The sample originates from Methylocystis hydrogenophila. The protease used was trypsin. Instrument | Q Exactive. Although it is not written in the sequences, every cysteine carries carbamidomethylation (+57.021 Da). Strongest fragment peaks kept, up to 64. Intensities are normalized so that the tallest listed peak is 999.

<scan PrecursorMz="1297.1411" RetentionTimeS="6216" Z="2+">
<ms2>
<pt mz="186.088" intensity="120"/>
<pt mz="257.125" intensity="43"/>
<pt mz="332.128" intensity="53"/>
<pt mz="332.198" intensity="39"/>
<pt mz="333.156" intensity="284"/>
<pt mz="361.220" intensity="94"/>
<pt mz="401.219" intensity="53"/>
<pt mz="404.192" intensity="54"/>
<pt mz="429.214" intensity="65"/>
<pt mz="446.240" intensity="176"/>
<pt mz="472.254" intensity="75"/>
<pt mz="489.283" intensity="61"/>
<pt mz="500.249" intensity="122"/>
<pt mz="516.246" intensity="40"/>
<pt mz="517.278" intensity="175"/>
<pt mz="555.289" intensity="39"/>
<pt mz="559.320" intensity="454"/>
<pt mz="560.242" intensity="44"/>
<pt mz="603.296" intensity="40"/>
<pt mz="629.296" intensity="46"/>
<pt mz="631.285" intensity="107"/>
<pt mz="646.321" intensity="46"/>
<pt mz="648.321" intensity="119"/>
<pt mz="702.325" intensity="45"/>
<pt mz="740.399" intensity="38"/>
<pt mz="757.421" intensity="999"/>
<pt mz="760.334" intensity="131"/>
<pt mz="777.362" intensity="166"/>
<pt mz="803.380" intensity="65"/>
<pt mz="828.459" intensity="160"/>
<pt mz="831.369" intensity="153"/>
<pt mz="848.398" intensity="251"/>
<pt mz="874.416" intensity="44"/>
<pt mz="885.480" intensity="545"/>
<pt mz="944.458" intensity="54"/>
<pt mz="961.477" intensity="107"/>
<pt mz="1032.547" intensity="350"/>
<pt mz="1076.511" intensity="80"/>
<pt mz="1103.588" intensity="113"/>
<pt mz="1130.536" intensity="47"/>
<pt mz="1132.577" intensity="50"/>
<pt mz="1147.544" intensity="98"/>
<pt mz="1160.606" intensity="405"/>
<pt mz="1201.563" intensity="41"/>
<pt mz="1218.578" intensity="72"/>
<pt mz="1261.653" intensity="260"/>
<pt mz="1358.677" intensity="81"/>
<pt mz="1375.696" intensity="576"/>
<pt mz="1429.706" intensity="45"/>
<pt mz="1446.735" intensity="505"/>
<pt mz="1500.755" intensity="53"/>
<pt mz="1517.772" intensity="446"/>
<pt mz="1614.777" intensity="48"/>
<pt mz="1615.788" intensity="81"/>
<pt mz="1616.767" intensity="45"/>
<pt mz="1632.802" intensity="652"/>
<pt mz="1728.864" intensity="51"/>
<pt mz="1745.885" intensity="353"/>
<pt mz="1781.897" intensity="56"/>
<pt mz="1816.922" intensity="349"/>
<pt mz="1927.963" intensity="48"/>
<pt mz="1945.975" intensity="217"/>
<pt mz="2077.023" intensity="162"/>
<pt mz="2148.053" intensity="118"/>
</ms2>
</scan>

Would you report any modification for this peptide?
No.

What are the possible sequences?
ANFLAMEALDAANTGAFGAPTPTSVR, 99%

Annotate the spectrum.
186.088 (b_2), 257.125 (internal AAN), 332.128 (internal AME), 332.198 (internal FLA), 333.156 (b_3), 361.220 (y_3), 429.214 (b_4-NH3), 446.240 (b_4), 489.283 (a_5), 500.249 (b_5-NH3), 517.278 (b_5), 559.320 (y_5), 648.321 (b_6), 740.399 (y_7-NH3), 757.421 (y_7), 760.334 (b_7-NH3), 777.362 (b_7), 828.459 (y_8), 831.369 (b_8-NH3), 848.398 (b_8), 885.480 (y_9), 944.458 (b_9-NH3), 961.477 (b_9), 1032.547 (y_10), 1076.511 (b_10), 1103.588 (y_11), 1147.544 (b_11), 1160.606 (y_12), 1201.563 (b_12-NH3), 1218.578 (b_12), 1261.653 (y_13), 1358.677 (y_14-NH3), 1375.696 (y_14), 1429.706 (y_15-NH3), 1446.735 (y_15), 1500.755 (y_16-NH3), 1517.772 (y_16), 1614.777 (y_17-H2O), 1615.788 (y_17-H2O isotope), 1632.802 (y_17), 1728.864 (y_18-NH3), 1745.885 (y_18), 1816.922 (y_19), 1927.963 (y_20-H2O), 1945.975 (y_20), 2148.053 (y_22)